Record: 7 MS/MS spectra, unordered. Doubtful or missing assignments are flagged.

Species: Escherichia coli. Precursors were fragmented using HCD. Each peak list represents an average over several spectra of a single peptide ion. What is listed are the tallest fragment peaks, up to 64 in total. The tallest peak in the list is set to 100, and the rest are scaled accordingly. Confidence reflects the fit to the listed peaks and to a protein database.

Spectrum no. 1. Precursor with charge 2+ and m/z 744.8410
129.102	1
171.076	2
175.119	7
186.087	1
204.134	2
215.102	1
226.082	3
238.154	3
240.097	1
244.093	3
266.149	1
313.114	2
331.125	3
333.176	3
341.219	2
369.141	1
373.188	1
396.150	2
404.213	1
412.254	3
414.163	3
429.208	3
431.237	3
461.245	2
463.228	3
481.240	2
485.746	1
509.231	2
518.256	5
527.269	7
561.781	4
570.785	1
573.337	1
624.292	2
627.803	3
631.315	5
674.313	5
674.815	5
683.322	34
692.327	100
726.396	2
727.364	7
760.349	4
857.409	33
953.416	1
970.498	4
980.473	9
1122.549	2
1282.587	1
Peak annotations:
  857.409 y7
  175.119 y1
  631.315 y5
  970.498 y8
  760.349 y6
  429.208 y7^2
  331.125 b3
  226.082 b2-H2O
  431.237 y3
  244.093 b2
  313.114 b3-H2O
  570.785 y9-H2O^2
  485.746 y8^2
Best match: ENSM(+57.02)LPEAEQQR - 99%
PTMs: carbamidomethylation on M4
Formula: C59H97N19O24S
Calculated mass: 1487.6675 Da
Backbone bonds with an ion: 8 of 11

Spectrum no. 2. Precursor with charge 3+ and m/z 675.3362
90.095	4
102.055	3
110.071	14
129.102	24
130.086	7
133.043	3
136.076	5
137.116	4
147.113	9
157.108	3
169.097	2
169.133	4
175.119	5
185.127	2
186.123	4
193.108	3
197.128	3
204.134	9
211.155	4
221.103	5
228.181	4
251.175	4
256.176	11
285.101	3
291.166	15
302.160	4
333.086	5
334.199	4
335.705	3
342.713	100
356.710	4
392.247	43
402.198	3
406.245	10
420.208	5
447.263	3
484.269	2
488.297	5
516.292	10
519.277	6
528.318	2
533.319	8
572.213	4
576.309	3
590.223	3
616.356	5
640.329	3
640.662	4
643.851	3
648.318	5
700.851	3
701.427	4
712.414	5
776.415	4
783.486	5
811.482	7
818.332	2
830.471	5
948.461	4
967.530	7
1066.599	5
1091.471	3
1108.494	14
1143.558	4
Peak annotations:
  129.102 y1-H2O
  291.166 y3
  1108.494 y10
  256.176 b2
  516.292 b4
  147.113 y1
  204.134 y2
  130.086 y1-NH3
  519.277 y5
  420.208 y4
  488.297 a4
  333.086 internal-CGD(+57.02)
  136.076 Imm-Y
  648.318 y6
  228.181 a2
  948.461 y8
  776.415 y7
  186.123 y2-H2O
  402.198 y4-H2O
  102.055 Imm-E
  1091.471 y10-NH3
Best match: RVPYM(+57.02)LVCGD(+57.02)KEVESGK - 85%; alternatively RVPYM(+57.02)LVCGDK(+57.02)EVESGK - 10%
Too few site-determining ions to place the modification firmly.
PTMs: carbamidomethylation on M5 and carbamidomethylation on D10
Formula: C86H142N24O28S2
Calculated mass: 2022.9867 Da
Backbone bonds with an ion: 11 of 16

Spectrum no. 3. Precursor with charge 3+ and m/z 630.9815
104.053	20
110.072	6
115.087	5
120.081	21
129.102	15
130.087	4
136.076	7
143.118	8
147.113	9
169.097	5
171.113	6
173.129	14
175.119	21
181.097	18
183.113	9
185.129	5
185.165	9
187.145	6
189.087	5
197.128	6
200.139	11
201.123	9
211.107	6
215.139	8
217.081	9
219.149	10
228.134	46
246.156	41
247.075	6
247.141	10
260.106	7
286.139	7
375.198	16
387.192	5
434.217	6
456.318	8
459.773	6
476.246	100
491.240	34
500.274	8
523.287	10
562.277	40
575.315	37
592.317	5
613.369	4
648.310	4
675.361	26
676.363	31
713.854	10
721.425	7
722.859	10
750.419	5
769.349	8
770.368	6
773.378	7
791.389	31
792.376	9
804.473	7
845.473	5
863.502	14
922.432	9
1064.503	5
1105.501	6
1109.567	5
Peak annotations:
  476.246 y4
  246.156 y2
  575.315 y5
  676.363 y6
  791.389 y7
  175.119 y1
  104.053 Imm-M
  375.198 y3
  922.432 y8
  286.139 b2
  773.378 y7-H2O
  1064.503 y10
  387.192 y7-H2O^2
Best match: (+58.01)-LNIPMLSAAMDTVTEAR - 99%
PTMs: carboxymethylation on the N-terminus
Formula: C79H135N21O28S2
Calculated mass: 1889.9227 Da
Backbone bonds with an ion: 10 of 16

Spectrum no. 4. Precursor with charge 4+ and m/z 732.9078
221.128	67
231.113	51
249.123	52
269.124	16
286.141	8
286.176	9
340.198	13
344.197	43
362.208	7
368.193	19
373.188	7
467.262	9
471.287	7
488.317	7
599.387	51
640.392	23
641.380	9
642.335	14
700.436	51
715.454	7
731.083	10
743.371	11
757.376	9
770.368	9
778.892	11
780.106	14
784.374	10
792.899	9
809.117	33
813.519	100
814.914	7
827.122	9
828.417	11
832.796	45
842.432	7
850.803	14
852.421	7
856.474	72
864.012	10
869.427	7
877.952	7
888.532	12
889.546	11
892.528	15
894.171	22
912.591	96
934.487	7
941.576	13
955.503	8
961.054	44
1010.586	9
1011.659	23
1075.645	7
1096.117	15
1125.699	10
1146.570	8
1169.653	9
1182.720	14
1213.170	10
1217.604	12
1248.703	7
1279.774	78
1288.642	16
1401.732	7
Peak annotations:
  813.519 y7
  912.591 y8
  1279.774 y12
  856.474 y24^3
  221.128 a2
  249.123 b2
  231.113 b2-H2O
  599.387 y5
  700.436 y6
  832.796 y23^3
  961.054 y17^2
  344.197 b3-H2O
  809.117 y22^3
  640.392 y12^2
  1011.659 y9
  894.171 y25^3
  368.193 internal-PGNV
  269.124 internal-PGN
  1096.117 y20^2
  892.528 y16^2
  1182.720 y11
  642.335 b13-H2O^2
  780.106 y21^3
  340.198 internal-K(+57.02)PG
  1213.170 y22^2
  864.012 y15^2
  731.083 y20^3
  1125.699 y10
  286.176 internal-TIA
  1169.653 y21^2
  467.262 internal-PGNVV
  1010.586 y18^2
  362.208 b3
Best match: FTIAASFGNVHGVYK(+57.02)PGNVVLTPTILR - 55%; alternatively FTIAASFGNVH(+57.02)GVYKPGNVVLTPTILR - 45%
Too few site-determining ions to place the modification firmly.

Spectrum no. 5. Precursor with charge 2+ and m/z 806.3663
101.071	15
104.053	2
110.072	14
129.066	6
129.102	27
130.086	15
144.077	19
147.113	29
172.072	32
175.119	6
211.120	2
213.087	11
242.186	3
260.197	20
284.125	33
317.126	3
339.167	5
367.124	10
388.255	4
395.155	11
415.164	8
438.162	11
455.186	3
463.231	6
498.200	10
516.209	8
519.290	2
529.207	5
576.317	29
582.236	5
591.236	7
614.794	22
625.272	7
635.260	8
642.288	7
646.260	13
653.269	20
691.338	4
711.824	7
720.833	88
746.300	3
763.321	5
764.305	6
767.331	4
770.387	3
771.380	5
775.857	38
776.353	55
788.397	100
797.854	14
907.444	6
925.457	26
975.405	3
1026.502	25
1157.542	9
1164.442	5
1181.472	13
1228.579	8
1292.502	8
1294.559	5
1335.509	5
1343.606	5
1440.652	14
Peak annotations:
  788.397 y7
  720.833 y13^2
  284.125 internal-PDA
  172.072 b1
  147.113 y1
  576.317 y5
  129.102 y1-H2O
  925.457 y8
  1026.502 y9
  614.794 y11^2
  260.197 y2
  653.269 internal-PDAMTH
  144.077 a1
  101.071 Imm-Q
  130.086 y1-NH3
  1440.652 y13
  797.854 p-NH3^2
  110.072 Imm-H
  213.087 internal-PD
  438.162 b4-NH3
  367.124 b3-NH3
  1157.542 y10
  415.164 internal-PDAM
  1228.579 y11
  516.209 internal-PDAMT
  711.824 y13-H2O^2
  642.288 internal-PDGMQI
  463.231 y8^2
  907.444 y8-H2O
  1335.509 b12-NH3
  529.207 internal-PDGMQ
  1343.606 y12
  691.338 y6
  388.255 y3
  455.186 b4
  317.126 internal-GMQ
  770.387 y7-H2O
  242.186 y2-H2O
  519.290 y4
  104.053 Imm-M
Best match: (+43.01)-QPDAMTHPDGMQIK - 99%
PTMs: carbamylation on the N-terminus
Formula: C66H106N20O23S2
Calculated mass: 1610.7181 Da
Backbone bonds with an ion: 13 of 13

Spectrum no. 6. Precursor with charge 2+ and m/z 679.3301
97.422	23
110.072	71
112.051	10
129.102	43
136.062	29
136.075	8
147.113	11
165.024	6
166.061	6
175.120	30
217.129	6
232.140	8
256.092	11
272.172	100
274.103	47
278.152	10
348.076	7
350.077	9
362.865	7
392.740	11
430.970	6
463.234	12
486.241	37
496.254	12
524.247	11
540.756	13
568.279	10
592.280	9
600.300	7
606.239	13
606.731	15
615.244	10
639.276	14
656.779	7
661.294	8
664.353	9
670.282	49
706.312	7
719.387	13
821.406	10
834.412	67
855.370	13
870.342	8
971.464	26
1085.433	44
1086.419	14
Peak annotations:
  110.072 Imm-H
  834.412 y7
  274.103 b3
  129.102 y1-H2O
  486.241 y8^2
  971.464 y8
  540.756 b10^2
  463.234 y4
  496.254 a5
  256.092 b3-H2O
  147.113 y1
  524.247 b5
  278.152 y2
  600.300 y10^2
Best match: ASDLHNAK(+58.01)ANMK - 99%
PTMs: carboxymethylation on K8
Formula: C55H92N18O20S
Calculated mass: 1356.6456 Da
Backbone bonds with an ion: 7 of 11

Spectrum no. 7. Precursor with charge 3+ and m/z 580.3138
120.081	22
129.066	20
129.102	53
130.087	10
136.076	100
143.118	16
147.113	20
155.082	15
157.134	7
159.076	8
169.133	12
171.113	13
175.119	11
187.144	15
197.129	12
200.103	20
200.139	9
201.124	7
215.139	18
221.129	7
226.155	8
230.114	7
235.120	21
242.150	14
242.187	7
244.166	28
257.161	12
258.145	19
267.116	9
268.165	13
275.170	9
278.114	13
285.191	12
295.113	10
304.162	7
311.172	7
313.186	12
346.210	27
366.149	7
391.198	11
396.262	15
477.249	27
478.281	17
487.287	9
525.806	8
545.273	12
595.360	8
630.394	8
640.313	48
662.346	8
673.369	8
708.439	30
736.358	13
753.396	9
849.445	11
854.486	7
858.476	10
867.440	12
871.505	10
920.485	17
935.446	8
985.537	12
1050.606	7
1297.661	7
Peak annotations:
  143.118 a2
  171.113 b2
  867.440 b10-H2O
  545.273 b6
  175.119 y1
  630.394 y6
  525.806 y10^2
  854.486 y8
  1050.606 y10
Best match: GICLSAGSPVSHSALIAR - 90%
PTMs: none
Formula: C74H127N23O23S
Calculated mass: 1737.9196 Da
Backbone bonds with an ion: 6 of 17